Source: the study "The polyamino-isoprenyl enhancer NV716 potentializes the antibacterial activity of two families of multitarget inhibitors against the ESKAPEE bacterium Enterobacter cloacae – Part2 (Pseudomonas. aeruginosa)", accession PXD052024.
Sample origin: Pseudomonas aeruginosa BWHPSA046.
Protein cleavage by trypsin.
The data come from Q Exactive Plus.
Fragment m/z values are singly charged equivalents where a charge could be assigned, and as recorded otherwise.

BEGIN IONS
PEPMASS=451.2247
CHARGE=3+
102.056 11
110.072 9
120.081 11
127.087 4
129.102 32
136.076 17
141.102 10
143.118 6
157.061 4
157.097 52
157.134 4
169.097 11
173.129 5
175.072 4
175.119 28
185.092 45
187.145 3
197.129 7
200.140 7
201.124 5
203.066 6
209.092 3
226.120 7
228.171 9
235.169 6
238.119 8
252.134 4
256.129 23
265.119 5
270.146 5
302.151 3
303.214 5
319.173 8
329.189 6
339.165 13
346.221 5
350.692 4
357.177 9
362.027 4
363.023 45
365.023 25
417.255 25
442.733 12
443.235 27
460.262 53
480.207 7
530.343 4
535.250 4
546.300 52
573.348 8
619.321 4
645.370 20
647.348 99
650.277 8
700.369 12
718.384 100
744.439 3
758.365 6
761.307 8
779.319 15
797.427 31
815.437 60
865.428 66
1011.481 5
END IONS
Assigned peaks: 102.06 [Imm-E]; 136.08 [Imm-Y]; 175.12 [y1]; 226.12 [b2-NH3]; 329.19 [y2-NH3]; 346.22 [y2]; 443.24 [y3-NH3]; 460.26 [y3]; 535.25 [b4]; 573.35 [y4]; 619.32 [y9(2+)]; 650.28 [b5]; 761.31 [b6-H2O]; 779.32 [b6]
Top candidate: NKYEDEINK(carb)R
Reliability: probable, 90%
Lower-ranked matches: nothing close
Formula: C56H90N18O21; Monoisotopic mass: 1350.6528 Da; Error: -0.4 ppm; Share of listed intensity explained: 18%; Residues the ladder does not order: K2-E4